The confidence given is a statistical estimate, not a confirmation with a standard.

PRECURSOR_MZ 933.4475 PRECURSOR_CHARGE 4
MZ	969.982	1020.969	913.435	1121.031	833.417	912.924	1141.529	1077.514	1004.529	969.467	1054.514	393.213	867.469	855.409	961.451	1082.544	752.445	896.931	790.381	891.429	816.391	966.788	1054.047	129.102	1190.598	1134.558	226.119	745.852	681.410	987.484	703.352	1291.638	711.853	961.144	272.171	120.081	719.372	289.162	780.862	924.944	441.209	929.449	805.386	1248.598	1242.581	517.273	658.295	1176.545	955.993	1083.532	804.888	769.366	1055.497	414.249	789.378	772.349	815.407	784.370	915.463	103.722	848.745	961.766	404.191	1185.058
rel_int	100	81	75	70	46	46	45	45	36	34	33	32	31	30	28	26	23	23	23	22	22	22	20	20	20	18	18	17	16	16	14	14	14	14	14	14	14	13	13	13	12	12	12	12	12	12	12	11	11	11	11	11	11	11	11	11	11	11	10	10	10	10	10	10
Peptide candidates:
#1 KYTPQTNPGFNNQSLCLDTADMTWHDAGPIAAPR (90%)
Formula: C162H244N46O52S2 | Monoisotopic mass: 3729.7304 Da | Precursor error: +8.2 ppm | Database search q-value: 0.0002 | Precursor neutral mass: 3729.761 Da | Order not fixed by the main ion series: K1-T3, P4-T6, P8-G9, G28-I30, P33-R34
Annotation: imm. F (120.081); internal PQ (226.119); y2 (272.171); b3 (393.213); y4 (414.249); internal PQTN (441.209); internal PGFNNQ (658.295); y7 (681.410); y13-NH3(2+) (703.352); y13(2+) (711.853); b6 (719.372); b13(2+) (745.852); y8 (752.445); y14(2+) (769.366); b14-NH3(2+) (780.862); b14(2+) (789.378); y22(3+) (790.381); y15(2+) (804.888); y15(2+) iso1 (805.386); b7-H2O (815.407); b7-NH3 (816.391); b7 (833.417); y16(2+) (855.409); y9 (867.469); y17(2+) (912.924); b8-NH3 (913.435); y27(3+) (966.788); y18(2+) (969.467); b9 (987.484); y10 (1004.529); y19(2+) (1020.969); y20(2+) (1077.514); y21(2+) (1121.031); b10 (1134.558); y22-NH3(2+) (1176.545); y22(2+) (1185.058); y11 (1190.598); b11 (1248.598); y12 (1291.638)

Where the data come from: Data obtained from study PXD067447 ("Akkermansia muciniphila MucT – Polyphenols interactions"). This sample is of Akkermansia muciniphila ATCC BAA-835 origin. Conditions of this sample: strain: MucT (ATCC BAA-835); material: cells; medium: basal medium; treatment: vehicle control; time: 12 h. Digestion: trypsin. The instrument was Orbitrap Exploris 480, and the fragmentation method was HCD.